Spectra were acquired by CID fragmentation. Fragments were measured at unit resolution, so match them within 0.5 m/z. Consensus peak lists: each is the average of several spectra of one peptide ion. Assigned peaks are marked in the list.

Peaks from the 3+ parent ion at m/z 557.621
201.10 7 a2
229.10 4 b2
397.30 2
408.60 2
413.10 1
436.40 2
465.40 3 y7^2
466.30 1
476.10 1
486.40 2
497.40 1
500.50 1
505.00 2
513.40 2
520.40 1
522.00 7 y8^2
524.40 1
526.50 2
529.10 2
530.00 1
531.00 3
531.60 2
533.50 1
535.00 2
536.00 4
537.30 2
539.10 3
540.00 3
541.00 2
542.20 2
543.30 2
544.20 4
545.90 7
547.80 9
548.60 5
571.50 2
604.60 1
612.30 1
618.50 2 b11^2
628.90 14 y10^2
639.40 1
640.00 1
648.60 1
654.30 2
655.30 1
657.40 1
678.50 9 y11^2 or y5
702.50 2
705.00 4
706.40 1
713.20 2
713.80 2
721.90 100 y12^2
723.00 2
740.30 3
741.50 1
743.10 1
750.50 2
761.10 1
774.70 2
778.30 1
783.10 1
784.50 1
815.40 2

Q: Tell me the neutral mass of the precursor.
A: 1669.841 Da, i.e. (m/z − 1.00728) × 3.

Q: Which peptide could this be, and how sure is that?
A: DISVDVINHLEFNR (0.99)